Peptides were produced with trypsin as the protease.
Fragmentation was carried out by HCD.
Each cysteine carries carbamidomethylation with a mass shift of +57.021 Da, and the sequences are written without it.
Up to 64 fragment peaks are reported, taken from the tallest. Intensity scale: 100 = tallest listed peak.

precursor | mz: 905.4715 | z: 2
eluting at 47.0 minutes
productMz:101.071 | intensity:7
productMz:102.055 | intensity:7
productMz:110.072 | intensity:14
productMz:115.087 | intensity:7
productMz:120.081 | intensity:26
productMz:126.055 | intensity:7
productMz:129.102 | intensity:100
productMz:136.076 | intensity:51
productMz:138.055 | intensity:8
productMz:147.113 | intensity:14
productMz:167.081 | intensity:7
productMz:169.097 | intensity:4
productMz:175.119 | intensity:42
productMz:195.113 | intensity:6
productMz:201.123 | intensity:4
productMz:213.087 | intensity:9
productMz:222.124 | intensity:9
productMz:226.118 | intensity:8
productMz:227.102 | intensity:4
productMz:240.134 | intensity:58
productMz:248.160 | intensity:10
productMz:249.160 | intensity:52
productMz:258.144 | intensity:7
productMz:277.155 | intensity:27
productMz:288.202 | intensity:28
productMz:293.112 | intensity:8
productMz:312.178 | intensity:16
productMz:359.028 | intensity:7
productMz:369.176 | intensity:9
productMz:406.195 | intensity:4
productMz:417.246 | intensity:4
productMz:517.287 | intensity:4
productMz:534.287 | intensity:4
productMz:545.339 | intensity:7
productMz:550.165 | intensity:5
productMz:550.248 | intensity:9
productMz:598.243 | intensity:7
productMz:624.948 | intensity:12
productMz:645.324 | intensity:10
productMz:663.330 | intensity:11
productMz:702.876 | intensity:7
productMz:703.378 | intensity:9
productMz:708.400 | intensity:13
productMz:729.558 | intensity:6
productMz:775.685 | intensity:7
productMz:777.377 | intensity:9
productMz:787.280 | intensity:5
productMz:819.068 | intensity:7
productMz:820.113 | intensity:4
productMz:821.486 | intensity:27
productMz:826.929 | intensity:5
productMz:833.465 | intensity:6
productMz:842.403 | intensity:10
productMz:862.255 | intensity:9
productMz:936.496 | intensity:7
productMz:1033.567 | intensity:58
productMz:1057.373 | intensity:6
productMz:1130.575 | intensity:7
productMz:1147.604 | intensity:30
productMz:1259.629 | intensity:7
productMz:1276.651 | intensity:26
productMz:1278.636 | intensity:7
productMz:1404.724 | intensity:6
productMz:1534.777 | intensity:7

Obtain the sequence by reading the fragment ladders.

The precursor at m/z 905.4715 with charge 2+ has a neutral mass of 1808.928 Da.

y ladder as read from the C-terminus, with water plus a proton (19.018) as the base:
y1 175.119: +156.101 = R
y2 288.202: +113.083 = L/I
y3 417.246: +129.044 = E
y4 545.339: +128.093 = K
y5 708.400: +163.061 = Y
y6 821.486: +113.086 = L/I
y8 1033.567: +212.081 = possibly D + P (order not shown)
y9 1147.604: +114.037 = N
y10 1276.651: +129.047 = E
Going from the last y ion to the whole peptide (MH+): 533.28 = an open gap

Beginning at a proton (1.007), read the b ions from the N-terminus:
b2 277.155: +276.148 = possibly L/I + Y (order not shown)
b3 406.195: +129.040 = E
b4 534.287: +128.092 = K
b5 663.330: +129.043 = E
b6 777.377: +114.047 = N

Reading, N- to C-terminus: <276.148>EKEN<212.081>LYKELR (unresolved stretches are given as masses). Any L could be I.

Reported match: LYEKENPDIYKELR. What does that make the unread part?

- LY: calculated 276.147, observed 276.148
- PD: calculated 212.080, observed 212.081
The whole peptide comes to 1808.931 Da, against 1808.928 measured.

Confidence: very strong, 99%
Ions assigned: 1033.567 [y8+], 240.134 [EK-H2O internal], 249.160 [a2+], 136.076 [immonium Y], 175.119 [y1+], 1147.604 [y9+], 288.202 [y2+], 277.155 [b2+], 821.486 [y6+], 1276.651 [y10+], 708.400 [y5+], 663.330 [b5+], 645.324 [b5-H2O+], 550.248 [YEKE internal], 777.377 [b6+], 213.087 [PD internal], 703.378 [y11++ isotope], 293.112 [YE internal], 1130.575 [y9-NH3+], 545.339 [y4+], 102.055 [immonium E], 258.144 [EK internal], 702.876 [y11++], 1259.629 [y10-NH3+], 1404.724 [y11+], 534.287 [b4+], 517.287 [y8++], 417.246 [y3+], 406.195 [b3+]